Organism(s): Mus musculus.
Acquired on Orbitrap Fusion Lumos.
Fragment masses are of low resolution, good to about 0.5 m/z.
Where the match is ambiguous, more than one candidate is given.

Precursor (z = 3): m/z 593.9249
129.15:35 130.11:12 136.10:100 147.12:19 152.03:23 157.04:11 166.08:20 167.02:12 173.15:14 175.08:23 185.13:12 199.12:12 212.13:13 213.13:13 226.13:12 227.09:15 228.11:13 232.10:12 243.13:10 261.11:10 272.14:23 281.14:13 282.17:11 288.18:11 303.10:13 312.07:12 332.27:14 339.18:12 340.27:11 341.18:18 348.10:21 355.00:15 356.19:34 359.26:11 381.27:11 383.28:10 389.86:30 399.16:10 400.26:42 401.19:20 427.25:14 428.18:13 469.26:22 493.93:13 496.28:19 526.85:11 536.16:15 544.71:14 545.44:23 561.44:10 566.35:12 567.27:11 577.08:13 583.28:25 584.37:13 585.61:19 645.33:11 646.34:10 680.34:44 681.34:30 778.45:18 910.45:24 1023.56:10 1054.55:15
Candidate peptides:
#1 LNQSDSIEDPNS(+79.97)PAGR, 0.99
Formula: C68H111N22O32P
Monoisotopic mass: 1778.7472 Da
Backbone bonds with an ion: 9 of 15
Taxon: Mus musculus
Measured neutral mass: 1778.753 Da
Fragment matches:
129.15 35 n/a
130.11 12 n/a
136.10 100 n/a
147.12 19 n/a
152.03 23 n/a
157.04 11 n/a
166.08 20 n/a
167.02 12 n/a
173.15 14 n/a
175.08 23 y1
185.13 12 n/a
199.12 12 n/a
212.13 13 n/a
213.13 13 n/a
226.13 12 n/a
227.09 15 n/a
228.11 13 n/a
232.10 12 y2
243.13 10 n/a
261.11 10 n/a
272.14 23 n/a
281.14 13 n/a
282.17 11 n/a
288.18 11 n/a
303.10 13 y3
312.07 12 n/a
332.27 14 n/a
339.18 12 b3-NH3
340.27 11 n/a
341.18 18 y6²⁺ or y7-H3PO4²⁺
348.10 21 n/a
355.00 15 n/a
356.19 34 b3
359.26 11 n/a
381.27 11 n/a
383.28 10 n/a
389.86 30 y7²⁺
399.16 10 n/a
400.26 42 y4
401.19 20 n/a
427.25 14 n/a
428.18 13 n/a
469.26 22 y5-H3PO4
493.93 13 n/a
496.28 19 n/a
526.85 11 n/a
536.16 15 n/a
544.71 14 n/a
545.44 23 n/a
561.44 10 prec-H3PO4³⁺
566.35 12 n/a
567.27 11 y5
577.08 13 n/a
583.28 25 y6-H3PO4
584.37 13 n/a
585.61 19 n/a
645.33 11 b6
646.34 10 n/a
680.34 44 y7-H3PO4
681.34 30 y6
778.45 18 y7
910.45 24 n/a
1023.56 10 n/a
1054.55 15 n/a